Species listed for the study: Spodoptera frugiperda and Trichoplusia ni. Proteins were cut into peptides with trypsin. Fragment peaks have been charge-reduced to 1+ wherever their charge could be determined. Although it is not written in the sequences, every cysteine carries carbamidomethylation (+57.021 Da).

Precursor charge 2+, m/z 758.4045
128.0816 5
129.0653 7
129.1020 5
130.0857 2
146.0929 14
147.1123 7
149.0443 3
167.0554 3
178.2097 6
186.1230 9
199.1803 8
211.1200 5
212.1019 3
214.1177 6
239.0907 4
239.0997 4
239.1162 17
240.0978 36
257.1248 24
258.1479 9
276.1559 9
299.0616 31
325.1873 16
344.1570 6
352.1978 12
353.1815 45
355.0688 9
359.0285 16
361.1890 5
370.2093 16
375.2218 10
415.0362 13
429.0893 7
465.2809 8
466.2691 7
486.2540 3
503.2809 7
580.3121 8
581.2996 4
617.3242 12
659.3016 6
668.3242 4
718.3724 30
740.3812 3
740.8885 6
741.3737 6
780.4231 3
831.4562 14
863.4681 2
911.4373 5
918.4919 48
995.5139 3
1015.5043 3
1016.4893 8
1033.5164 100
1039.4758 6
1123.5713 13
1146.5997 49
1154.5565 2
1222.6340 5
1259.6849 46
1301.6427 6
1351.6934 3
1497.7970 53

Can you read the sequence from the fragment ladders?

For precursor m/z 758.4045 and charge 2+: neutral mass 1514.794 Da.

y ladder as read from the C-terminus, with water plus a proton (19.018) as the base:
y1 147.1123: +128.0945 = K
y2 276.1559: +129.0436 = E
y3 375.2218: +99.0659 = V
y4 503.2809: +128.0591 = Q
y5 617.3242: +114.0433 = N
y6 718.3724: +101.0482 = T
y7 831.4562: +113.0838 = L/I
y8 918.4919: +87.0357 = S
y9 1033.5164: +115.0245 = D
y10 1146.5997: +113.0833 = L/I
y11 1259.6849: +113.0852 = L/I
What remains between the final y ion and the whole peptide (MH+)? 256.12 = a mass that would fit Q + Q

b series read N-terminus first; origin at a proton (1.007):
b2 257.1248: +256.1175 = a mass that would fit Q + Q
b3 370.2093: +113.0845 = L/I

Combined: [gap 256.1175]LLDSLTNQVEK. These steps give only the mass of each gap. Mass does not tell L from I, so L stands for either.

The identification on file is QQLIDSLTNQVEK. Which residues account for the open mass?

256.1175: QQ, 256.117 by calculation
Total: 1514.794 Da calculated, 1514.794 Da from the precursor.

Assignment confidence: 0.99
Matched peaks: 129.10 = y1-H2O; 130.09 = y1-NH3; 147.11 = y1; 239.12 = b2-H2O; 240.10 = b2-NH3; 257.12 = b2; 258.15 = y2-H2O; 276.16 = y2; 344.16 = int. TNQ; 352.20 = b3-H2O; 353.18 = b3-NH3; 370.21 = b3; 375.22 = y3; 465.28 = b4-H2O; 466.27 = b4-NH3; 486.25 = y4-NH3; 503.28 = y4; 580.31 = b5-H2O; 581.30 = b5-NH3; 617.32 = y5; 668.32 = b6-NH3; 718.37 = y6; 780.42 = b7-H2O; 831.46 = y7; 918.49 = y8; 995.51 = b9-H2O; 1015.50 = y9-H2O; 1016.49 = y9-NH3; 1033.52 = y9; 1123.57 = b10-H2O; 1146.60 = y10; 1222.63 = b11-H2O; 1259.68 = y11; 1351.69 = b12-H2O